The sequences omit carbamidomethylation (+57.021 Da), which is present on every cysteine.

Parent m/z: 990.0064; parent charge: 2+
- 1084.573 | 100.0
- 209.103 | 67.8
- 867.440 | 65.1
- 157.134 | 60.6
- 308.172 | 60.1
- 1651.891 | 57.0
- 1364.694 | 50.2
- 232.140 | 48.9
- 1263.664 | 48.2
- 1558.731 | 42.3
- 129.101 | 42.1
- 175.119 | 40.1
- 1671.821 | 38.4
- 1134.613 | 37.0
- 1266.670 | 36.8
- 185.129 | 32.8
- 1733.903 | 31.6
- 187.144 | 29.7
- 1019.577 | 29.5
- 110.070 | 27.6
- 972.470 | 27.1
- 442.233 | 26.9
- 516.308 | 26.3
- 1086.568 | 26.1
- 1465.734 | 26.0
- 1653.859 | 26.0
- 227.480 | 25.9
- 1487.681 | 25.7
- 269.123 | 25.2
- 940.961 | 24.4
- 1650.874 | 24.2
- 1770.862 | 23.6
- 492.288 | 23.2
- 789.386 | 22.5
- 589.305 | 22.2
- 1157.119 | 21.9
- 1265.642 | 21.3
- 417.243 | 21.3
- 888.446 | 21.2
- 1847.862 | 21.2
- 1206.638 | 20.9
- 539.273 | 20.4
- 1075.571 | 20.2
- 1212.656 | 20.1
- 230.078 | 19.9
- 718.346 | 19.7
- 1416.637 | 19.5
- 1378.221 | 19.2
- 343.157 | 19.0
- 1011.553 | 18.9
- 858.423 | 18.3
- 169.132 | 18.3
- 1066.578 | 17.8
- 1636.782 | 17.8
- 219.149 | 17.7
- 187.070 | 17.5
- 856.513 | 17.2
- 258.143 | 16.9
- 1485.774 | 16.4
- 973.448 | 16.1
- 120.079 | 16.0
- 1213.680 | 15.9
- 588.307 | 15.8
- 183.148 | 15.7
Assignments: 973.448 [y8+] | 1416.637 [y12+] | 1487.681 [y13+] | 1558.731 [y14+] | 1671.821 [y15+] | 1770.862 [y16+] | 209.103 [b2+] | 308.172 [b3+] | 492.288 [b5+] | 539.273 [b11++] | 129.101 [y1-H2O+] | 258.143 [y2-H2O+] | 110.070 [imm H] | 120.079 [imm F]
Possible sequences:
  AHVLAASVEQATENFLEK + a sodium ion in place of a proton (+21.982 Da) (site open) (tentative)

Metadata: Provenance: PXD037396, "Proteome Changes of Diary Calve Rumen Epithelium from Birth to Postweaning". The analysed material came from Bos taurus. Conditions of this sample: strain: Holstein; material: rumen epithelium. Digest: trypsin. Fragmentation was carried out by HCD, with Q Exactive HF as the instrument.